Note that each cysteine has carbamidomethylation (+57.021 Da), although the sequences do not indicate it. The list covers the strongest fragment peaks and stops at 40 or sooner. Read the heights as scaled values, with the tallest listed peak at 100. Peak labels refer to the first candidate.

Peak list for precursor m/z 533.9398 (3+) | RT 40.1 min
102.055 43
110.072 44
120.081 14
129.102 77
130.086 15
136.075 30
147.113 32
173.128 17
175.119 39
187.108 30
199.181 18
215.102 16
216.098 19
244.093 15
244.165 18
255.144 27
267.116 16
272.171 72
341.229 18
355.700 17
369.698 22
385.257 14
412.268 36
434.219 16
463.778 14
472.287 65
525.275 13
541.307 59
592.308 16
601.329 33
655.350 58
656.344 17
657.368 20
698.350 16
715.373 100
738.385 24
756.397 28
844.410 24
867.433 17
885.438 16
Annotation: 715.373 = y6, 272.171 = y2, 472.287 = y4, 541.307 = b5, 655.350 = b6, 102.055 = imm. E, 175.119 = y1, 412.268 = b4, 601.329 = y5, 756.397 = b7, 255.144 = y2-NH3, 738.385 = b7-H2O, 844.410 = y7, 369.698 = b7-H2O^2, 216.098 = int. NT, 341.229 = b3, 867.433 = b8-H2O, 885.438 = b8, 434.219 = b8-H2O^2, 698.350 = y6-NH3, 244.093 = int. EN, 385.257 = y3
Hits:
1. RLAAENTENESLPR - 99%
Mass error: -2.3 ppm | Explained intensity: 64% | Bond coverage: 11 of 13 | Precursor neutral mass: 1598.798 Da | Residues whose order the peaks leave open: R1-A3

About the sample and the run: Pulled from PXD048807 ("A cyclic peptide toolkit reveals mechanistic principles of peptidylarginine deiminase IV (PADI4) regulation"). The sample was obtained from Mus musculus. Sample conditions: strain: E14 mouse embryonic stem cells; material: cell lysate; genotype: stable expression of human PADI4; extract: cyclic peptide pull-down. For digestion, trypsin was used. The mass spectrometer used was Q Exactive, with HCD as the fragmentation method.